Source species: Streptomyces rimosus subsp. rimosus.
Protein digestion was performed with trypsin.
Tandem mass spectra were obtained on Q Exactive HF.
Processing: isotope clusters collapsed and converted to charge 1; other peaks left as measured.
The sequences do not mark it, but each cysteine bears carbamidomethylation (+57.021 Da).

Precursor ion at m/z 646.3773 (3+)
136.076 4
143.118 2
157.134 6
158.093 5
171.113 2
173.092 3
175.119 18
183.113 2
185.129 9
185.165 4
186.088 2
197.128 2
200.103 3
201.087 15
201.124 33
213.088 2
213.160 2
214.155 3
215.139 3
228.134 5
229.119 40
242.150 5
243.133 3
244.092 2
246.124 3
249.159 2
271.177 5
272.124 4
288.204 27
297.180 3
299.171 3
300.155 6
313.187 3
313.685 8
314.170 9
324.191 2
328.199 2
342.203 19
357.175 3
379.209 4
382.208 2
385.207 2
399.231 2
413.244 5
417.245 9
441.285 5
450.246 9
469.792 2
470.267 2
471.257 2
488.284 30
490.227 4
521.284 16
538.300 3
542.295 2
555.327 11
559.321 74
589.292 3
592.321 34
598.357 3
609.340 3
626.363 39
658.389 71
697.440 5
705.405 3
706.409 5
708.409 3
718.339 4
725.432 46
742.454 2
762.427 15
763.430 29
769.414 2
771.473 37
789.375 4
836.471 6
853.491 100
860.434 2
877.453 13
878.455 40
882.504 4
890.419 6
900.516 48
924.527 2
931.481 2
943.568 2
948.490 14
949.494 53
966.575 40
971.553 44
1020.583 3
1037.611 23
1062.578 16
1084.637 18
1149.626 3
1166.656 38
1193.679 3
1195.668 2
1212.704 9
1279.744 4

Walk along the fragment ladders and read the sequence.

The 3+ precursor ion, m/z 646.3773, has neutral mass 1936.110 Da.

Here is the y series, read from the C-terminus and starting from water plus a proton (19.018):
y1 175.119: +156.101 = R
y2 288.204: +113.085 = L/I
y3 417.245: +129.041 = E
y4 488.284: +71.039 = A
y5 559.321: +71.037 = A
y6 658.389: +99.068 = V
y7 771.473: +113.084 = L/I
y8 900.516: +129.043 = E
y9 971.553: +71.037 = A
y10 1084.637: +113.084 = L/I
y11 1212.704: +128.067 = Q
Intact peptide (MH+) less the final y ion: 724.41 = residues not identified by this step

In the b series, reading runs from the N-terminus and begins at a proton (1.007):
b 328.199: +327.192 = residues not identified by this step
b 441.285: +113.086 = L/I
b 555.327: +114.042 = N
b 626.363: +71.036 = A
b 725.432: +99.069 = V
b 853.491: +128.059 = Q
b 966.575: +113.084 = L/I
b 1037.611: +71.036 = A
b 1166.656: +129.045 = E
b 1279.744: +113.088 = L/I

That gives [327.192]LNAVQLAELVAAELR; these steps do not settle the rest. L stands for leucine or isoleucine, which have the same mass.

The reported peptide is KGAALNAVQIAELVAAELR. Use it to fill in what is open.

327.192: KGAA, 327.191 by calculation
The peptide's calculated mass is 1936.111 Da.

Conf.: 99%
Peak annotations: b9+ = 853.491, y5+ = 559.321, y6+ = 658.389, y8+ = 900.516, b8+ = 725.432, y9+ = 971.553, b10+ = 966.575, b7+ = 626.363, b12+ = 1166.656, y7+ = 771.473, y4+ = 488.284, y2+ = 288.204, b11+ = 1037.611, int ELV = 342.203, y1+ = 175.119, y10+ = 1084.637, int AE = 201.087, b6+ = 555.327, y3+ = 417.245, int IAE = 314.170, y11+ = 1212.704, int AL = 185.129, b7++ = 313.685, int AL-CO = 157.134, b9-NH3+ = 836.471, int LN = 228.134, y2-NH3+ = 271.177, y1-NH3+ = 158.093, a8+ = 697.440, b5+ = 441.285, int QI = 242.150, int LV-CO = 185.165, int AAE = 272.124, y8-H2O+ = 882.504, b13+ = 1279.744, int ALN = 299.171, b7-NH3+ = 609.340, b11-NH3+ = 1020.583, int QI-CO = 214.155, int EL-CO = 215.139, int GAA = 200.103, b8-NH3+ = 708.409, int QIA = 313.187, b6-NH3+ = 538.300, int EL = 243.133, int AE-CO = 173.092, b12-NH3+ = 1149.626, int ELV-H2O = 324.191, b4+ = 328.199, int AV-CO = 143.118, int NA = 186.088, int AV = 171.113, y4-NH3+ = 471.257, int AAEL = 385.207, int LV = 213.160, y5-NH3+ = 542.295, y11-NH3+ = 1195.668, y3-H2O+ = 399.231